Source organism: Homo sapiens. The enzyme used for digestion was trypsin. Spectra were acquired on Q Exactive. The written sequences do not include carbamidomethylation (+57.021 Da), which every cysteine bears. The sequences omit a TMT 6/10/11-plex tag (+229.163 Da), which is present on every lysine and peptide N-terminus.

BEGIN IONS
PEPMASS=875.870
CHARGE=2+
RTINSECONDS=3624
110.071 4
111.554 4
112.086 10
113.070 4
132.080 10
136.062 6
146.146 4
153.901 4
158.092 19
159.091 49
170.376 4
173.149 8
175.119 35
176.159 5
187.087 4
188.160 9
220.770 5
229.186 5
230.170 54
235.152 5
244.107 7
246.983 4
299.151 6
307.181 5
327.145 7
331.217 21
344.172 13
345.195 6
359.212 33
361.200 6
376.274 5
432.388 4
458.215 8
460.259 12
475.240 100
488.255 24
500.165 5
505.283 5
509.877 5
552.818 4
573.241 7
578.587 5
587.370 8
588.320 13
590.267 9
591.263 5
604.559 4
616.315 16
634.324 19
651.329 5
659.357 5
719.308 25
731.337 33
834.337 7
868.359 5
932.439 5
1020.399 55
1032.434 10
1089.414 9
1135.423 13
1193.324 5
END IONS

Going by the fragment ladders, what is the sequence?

Precursor m/z = 875.870, charge = 2+, neutral mass = 1749.725 Da.

Starting from water plus a proton (19.018), the y series reads from the C-terminus:
y1 175.119: +156.101 = R
y2 361.200: +186.081 = W
y ion 475.240: +114.040 = possibly N, or G + G
y ion 590.267: +115.027 = D
y ion 719.308: +129.041 = E
y ion 834.337: +115.029 = D
y ion 1020.399: +186.062 = a gap that may be W, or A + D, or E + G (this step gives no order)
y ion 1135.423: +115.024 = possibly D
Step from the last y ion to MH+: 615.31 = an unread stretch

b series, N-terminal end first, starting from the mass of a proton (1.007):
b1 359.212: +358.205 = E with the terminal +229.16
b2 488.255: +129.043 = E
b3 616.315: +128.060 = Q
b4 731.337: +115.022 = possibly D
b ion 1032.434: +301.097 = a gap that may be D + W (this step gives no order)

So far the sequence reads EEQ[115.022][186.062]DED[114.040]WR, with masses in place of the unread parts.

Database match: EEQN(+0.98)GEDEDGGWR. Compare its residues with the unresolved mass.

115.022: N(+0.98), 115.027 by calculation
186.062: GE, 186.064 by calculation
114.040: GG, 114.043 by calculation
Calculated mass 1749.728 Da; observed 1749.725 Da.

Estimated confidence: near certain
Peak identities:
* 112.086 = imm R-NH3
* 158.092 = y1-NH3+
* 159.091 = imm W
* 175.119 = y1+
* 230.170 = cleaved tag
* 244.107 = int(GW)
* 331.217 = a1+
* 344.172 = y2-NH3+
* 359.212 = b1+
* 361.200 = y2+
* 458.215 = y4-NH3+
* 460.259 = a2+
* 475.240 = y4+
* 488.255 = b2+
* 573.241 = y5-NH3+
* 588.320 = a3+
* 590.267 = y5+
* 616.315 = b3+
* 719.308 = y6+
* 731.337 = b4+
* 834.337 = y7+
* 1020.399 = y9+
* 1032.434 = b7+
* 1135.423 = y10+